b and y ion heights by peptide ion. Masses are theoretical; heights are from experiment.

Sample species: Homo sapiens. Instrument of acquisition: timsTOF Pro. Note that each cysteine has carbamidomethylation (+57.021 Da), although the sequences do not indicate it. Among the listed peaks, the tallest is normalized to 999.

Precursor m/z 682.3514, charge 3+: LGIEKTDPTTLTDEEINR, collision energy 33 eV
528.782 [999] [b10²⁺]
660.331 [927] [y5]
757.409 [445] [b7]
775.358 [987] [y6]
876.406 [650] [y7]
1056.557 [289] [b10]

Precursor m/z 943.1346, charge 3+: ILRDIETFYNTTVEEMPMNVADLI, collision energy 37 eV
431.250 [619] [y4]
611.388 [495] [b5]
633.330 [911] [b10²⁺]
683.854 [866] [b11²⁺]
734.378 [725] [b12²⁺]
740.430 [424] [b6]
775.402 [539] [y7]
783.912 [557] [b13²⁺]
841.478 [504] [b7]
848.433 [557] [b14²⁺]
872.455 [654] [y8]
912.954 [999] [b15²⁺]
978.475 [637] [b16²⁺]
988.546 [407] [b8]
1003.495 [327] [y9]
1092.521 [495] [b18²⁺]
1132.538 [371] [y10]
1151.609 [80] [b9]
1261.580 [477] [y11]
1265.652 [389] [b10]
1292.109 [610] [b22²⁺]

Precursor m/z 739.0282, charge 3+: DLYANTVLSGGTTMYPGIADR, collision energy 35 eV
229.118 [264] [b2]
314.674 [380] [y6²⁺]
361.183 [309] [y3]
392.182 [502] [b3]
396.206 [284] [y7²⁺]
463.219 [241] [b4]
474.267 [226] [y4]
512.250 [61] [y9²⁺]
531.289 [383] [y5]
577.262 [112] [b5]
619.795 [96] [y12²⁺]
628.341 [999] [y6]
678.309 [193] [b6]
777.378 [101] [b7]
791.405 [538] [y7]
890.462 [165] [b8]
922.445 [190] [y8]
977.494 [254] [b9]
1023.493 [254] [y9]
1034.515 [127] [b10]
1091.537 [23] [b11]
1124.541 [96] [y10]
1181.562 [127] [y11]
1192.584 [101] [b12]
1238.583 [200] [y12]
1293.632 [129] [b13]
1325.615 [94] [y13]
1424.673 [203] [b14]
1537.768 [112] [y15]

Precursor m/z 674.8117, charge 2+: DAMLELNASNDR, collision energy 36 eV
318.112 [724] [b3]
491.221 [714] [y4]
560.238 [615] [b5]
562.258 [538] [y5]
673.323 [999] [b6]
676.301 [680] [y6]
789.385 [527] [y7]
918.428 [593] [y8]
1031.512 [768] [y9]

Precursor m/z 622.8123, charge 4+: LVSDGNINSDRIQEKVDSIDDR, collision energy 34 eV
290.146 [322] [y2]
474.243 [883] [y8²⁺]
605.289 [413] [y5]
720.316 [999] [y6]
771.381 [495] [b14²⁺]
794.900 [677] [y13²⁺]
819.384 [751] [y7]
838.416 [619] [y14²⁺]
895.437 [743] [y15²⁺]
947.479 [190] [y8]
951.979 [719] [y16²⁺]
1076.522 [198] [y9]
1204.580 [239] [y10]
1317.664 [479] [y11]

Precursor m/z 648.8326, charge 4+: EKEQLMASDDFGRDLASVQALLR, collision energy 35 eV
258.145 [231] [b2]
387.187 [208] [b3]
401.287 [367] [y3]
472.324 [326] [y4]
600.383 [999] [y5]
628.330 [277] [b5]
649.881 [199] [y12²⁺]
699.451 [165] [y6]
723.415 [133] [y13²⁺]
759.371 [61] [b6]
780.928 [315] [y14²⁺]
786.483 [193] [y7]
811.859 [191] [b14²⁺]
830.408 [234] [b7]
838.442 [364] [y15²⁺]
857.520 [193] [y8]
868.401 [286] [b15²⁺]
881.958 [396] [y16²⁺]
903.920 [188] [b16²⁺]
917.476 [219] [y17²⁺]
947.436 [130] [b17²⁺]
970.604 [98] [y9]
982.997 [306] [y18²⁺]
996.970 [136] [b18²⁺]
1085.631 [159] [y10]

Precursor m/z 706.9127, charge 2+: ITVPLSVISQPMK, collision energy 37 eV
375.206 [645] [y3]
590.297 [100] [y5]
703.381 [999] [y6]
802.449 [536] [y7]
823.529 [681] [b8]
889.481 [681] [y8]
1002.565 [736] [y9]
1038.619 [745] [b10]
1099.618 [672] [y10]
1198.686 [618] [y11]
1266.713 [826] [b12]

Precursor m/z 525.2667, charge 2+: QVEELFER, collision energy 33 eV
451.230 [803] [y3]
564.314 [999] [y4]
693.357 [428] [y5]
822.399 [981] [y6]
921.468 [223] [y7]

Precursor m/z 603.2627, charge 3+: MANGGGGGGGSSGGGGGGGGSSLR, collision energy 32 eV
488.192 [973] [b6]
545.214 [999] [b7]
803.310 [565] [b11]
1433.546 [391] [b21]

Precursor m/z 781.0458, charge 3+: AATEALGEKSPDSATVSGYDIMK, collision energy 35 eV
373.172 [473] [b4]
391.237 [414] [y3]
407.194 [309] [y7²⁺]
444.209 [966] [b5]
506.264 [894] [y4]
507.252 [408] [y9²⁺]
542.771 [526] [y10²⁺]
557.293 [651] [b6]
629.302 [526] [b13²⁺]
664.820 [559] [b14²⁺]
669.328 [296] [y5]
715.344 [486] [b15²⁺]
726.349 [907] [y6]
743.357 [651] [b8]
764.878 [585] [b16²⁺]
799.890 [559] [y15²⁺]
808.394 [598] [b17²⁺]
813.381 [999] [y7]
871.452 [191] [b9]
892.922 [657] [y17²⁺]
912.450 [394] [y8]
949.464 [408] [y18²⁺]
958.484 [467] [b10]
1013.497 [315] [y9]
1049.504 [513] [y20²⁺]
1100.028 [355] [y21²⁺]
1135.547 [434] [y22²⁺]
1171.566 [322] [y11]
1286.593 [447] [y12]
1383.646 [276] [y13]